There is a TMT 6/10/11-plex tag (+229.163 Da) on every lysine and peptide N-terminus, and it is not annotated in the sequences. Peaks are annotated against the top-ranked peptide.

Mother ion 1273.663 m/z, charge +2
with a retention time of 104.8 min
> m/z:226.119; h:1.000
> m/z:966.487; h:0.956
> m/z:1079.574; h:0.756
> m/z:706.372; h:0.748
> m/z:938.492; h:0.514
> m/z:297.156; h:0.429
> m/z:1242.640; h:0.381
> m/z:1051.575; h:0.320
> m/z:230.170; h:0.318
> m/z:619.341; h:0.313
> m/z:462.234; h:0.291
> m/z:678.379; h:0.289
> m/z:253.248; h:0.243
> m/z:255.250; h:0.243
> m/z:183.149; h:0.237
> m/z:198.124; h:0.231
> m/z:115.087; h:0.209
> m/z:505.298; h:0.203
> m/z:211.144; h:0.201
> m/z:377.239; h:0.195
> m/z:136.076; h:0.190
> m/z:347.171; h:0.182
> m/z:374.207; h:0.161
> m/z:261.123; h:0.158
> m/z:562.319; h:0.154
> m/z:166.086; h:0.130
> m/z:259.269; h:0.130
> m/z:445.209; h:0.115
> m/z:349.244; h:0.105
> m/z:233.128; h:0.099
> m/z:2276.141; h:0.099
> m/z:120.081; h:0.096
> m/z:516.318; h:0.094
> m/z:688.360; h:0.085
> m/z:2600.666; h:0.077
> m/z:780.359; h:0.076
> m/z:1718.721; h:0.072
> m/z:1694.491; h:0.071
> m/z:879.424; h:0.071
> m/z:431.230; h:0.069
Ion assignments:
166.086 y1
462.234 y4
377.239 b1
505.298 b2
562.319 b3
619.341 b4
706.372 b5
966.487 b7
1079.574 b8
1242.640 b9
347.171 y3-H2O
445.209 y4-NH3
688.360 b5-H2O
349.244 a1
678.379 a5
938.492 a7
1051.575 a8
183.149 int. PL-CO
198.124 int. PQ-CO
211.144 int. PL
226.119 int. PQ
233.128 int. PY-CO
261.123 int. PY
297.156 int. PQA
374.207 int. PYI
431.230 int. PLYG
120.081 immonium F
136.076 immonium Y
230.170 tag ion
Candidate peptides:
#1 FQGGSPYIYPLYGLGELPQAF	very high
Chemical formula: C121[13C]4H177N24[15N]O32 | Monoisotopic mass: 2545.3096 Da | Explained intensity: 87% | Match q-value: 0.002 | Measured neutral mass: 2545.311 Da | Termini: one end was not made by the enzyme | Order not shown by the fragments: P6-Y7, P10-L17, P18-A20

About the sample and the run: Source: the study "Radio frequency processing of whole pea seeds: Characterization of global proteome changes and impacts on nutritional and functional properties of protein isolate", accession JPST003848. Organism: Lathyrus oleraceus subsp. oleraceus. Experimental condition: material: seed protein isolate. Protease: trypsin. Acquisition was done on Q Exactive.